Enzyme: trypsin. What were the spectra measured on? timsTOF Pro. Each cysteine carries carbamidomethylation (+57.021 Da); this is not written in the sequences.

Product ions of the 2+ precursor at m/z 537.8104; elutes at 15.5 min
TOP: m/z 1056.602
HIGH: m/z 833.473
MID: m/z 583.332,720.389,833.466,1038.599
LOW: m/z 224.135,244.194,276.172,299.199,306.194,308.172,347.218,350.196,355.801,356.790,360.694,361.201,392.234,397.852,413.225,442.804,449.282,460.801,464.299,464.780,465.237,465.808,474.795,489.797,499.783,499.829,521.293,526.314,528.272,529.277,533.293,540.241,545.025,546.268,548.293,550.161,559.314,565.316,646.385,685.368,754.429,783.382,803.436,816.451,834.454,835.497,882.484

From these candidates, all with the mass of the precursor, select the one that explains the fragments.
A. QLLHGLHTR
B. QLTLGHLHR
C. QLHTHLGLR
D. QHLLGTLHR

Option A, QLLHGLHTR. b and y ions that find a matching peak: 6 for A, 1 for B, 1 for C and 2 for D.

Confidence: 99%
Fragment matches:
| m/z | ion |
|---|---|
| 413.225 | y3 |
| 526.314 | y4 |
| 583.332 | y5 |
| 720.389 | y6 |
| 360.694 | y6++ |
| 833.473 | y7 |
| 565.316 | y5-H2O |
| 816.451 | y7-NH3 |
| 464.780 | y8-H2O++ |
| 882.484 | b8-H2O |
| 308.172 | int(LHG) |